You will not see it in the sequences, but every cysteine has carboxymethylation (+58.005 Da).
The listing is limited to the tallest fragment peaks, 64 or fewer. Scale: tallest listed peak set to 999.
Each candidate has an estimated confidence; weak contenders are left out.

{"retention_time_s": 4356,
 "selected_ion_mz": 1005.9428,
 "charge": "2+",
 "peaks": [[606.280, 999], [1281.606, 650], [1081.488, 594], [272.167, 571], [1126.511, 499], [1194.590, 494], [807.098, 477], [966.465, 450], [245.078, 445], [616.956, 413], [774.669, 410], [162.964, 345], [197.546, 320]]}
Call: EDLEDQSLDNFVSDAGEK - 0.90
Modifications: none; Chemical formula: C83H127N21O37; Theoretical neutral mass: 2009.8702 Da; Precursor error: +0.4 ppm; Bond coverage: 5 of 17; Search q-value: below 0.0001; Taxon: Mus musculus; Neutral mass: 2009.871 Da; Order taken from the database: E1-D2, L3-Q6, S7-L8, N10-V12, S13-K18
Ions assigned: {"245.08": "b2", "606.28": "y6", "966.47": "y9", "1081.49": "y10", "1281.61": "y12"}

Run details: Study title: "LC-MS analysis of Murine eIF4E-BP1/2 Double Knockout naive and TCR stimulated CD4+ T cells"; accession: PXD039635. The sample material stems from Mus musculus. Proteins were cut into peptides with trypsin. Instrument of acquisition: Orbitrap Fusion.